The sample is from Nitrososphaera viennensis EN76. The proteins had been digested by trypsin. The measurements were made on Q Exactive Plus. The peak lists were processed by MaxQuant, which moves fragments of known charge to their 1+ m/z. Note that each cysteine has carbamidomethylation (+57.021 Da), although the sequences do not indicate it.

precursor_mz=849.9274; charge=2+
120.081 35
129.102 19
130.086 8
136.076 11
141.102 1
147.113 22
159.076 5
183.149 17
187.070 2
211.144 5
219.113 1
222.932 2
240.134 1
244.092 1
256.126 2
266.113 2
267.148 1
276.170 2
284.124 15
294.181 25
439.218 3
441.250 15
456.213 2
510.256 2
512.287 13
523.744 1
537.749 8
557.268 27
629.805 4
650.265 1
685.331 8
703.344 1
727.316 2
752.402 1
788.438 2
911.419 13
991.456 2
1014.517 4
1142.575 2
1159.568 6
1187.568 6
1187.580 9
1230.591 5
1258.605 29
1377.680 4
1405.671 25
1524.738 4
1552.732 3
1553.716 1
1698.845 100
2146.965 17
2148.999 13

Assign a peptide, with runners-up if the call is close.
GRVEDQPEYIAFFK
ID confidence: secure

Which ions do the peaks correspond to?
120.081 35 imm(F)
129.102 19 y1-18
130.086 8 y1-17
136.076 11 imm(Y)
141.102 1 ?
147.113 22 y1
159.076 5 ?
183.149 17 ?
187.070 2 ?
211.144 5 ?
219.113 1 AF internal
222.932 2 ?
240.134 1 ?
244.092 1 DQ internal
256.126 2 ?
266.113 2 ?
267.148 1 ?
276.170 2 y2-18
284.124 15 ?
294.181 25 y2
439.218 3 ?
441.250 15 y3
456.213 2 b8(2+)
510.256 2 ?
512.287 13 y4
523.744 1 ?
537.749 8 b9(2+)
557.268 27 b5
629.805 4 b11(2+)
650.265 1 ?
685.331 8 b6
703.344 1 b12(2+)
727.316 2 ?
752.402 1 ?
788.438 2 y6
911.419 13 b8
991.456 2 ?
1014.517 4 y8
1142.575 2 y9
1159.568 6 a10
1187.568 6 b10
1187.580 9 ?
1230.591 5 ?
1258.605 29 b11
1377.680 4 a12
1405.671 25 b12
1524.738 4 a13
1552.732 3 b13
1553.716 1 ?
1698.845 100 precursor
2146.965 17 ?
2148.999 13 ?

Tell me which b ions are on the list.
b5, b6, b8, b9, b10, b11, b12 and b13.

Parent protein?
Putative cutA1 divalent ion tolerance protein (NVIE_007580, A0A060HP60), residues 48 to 61.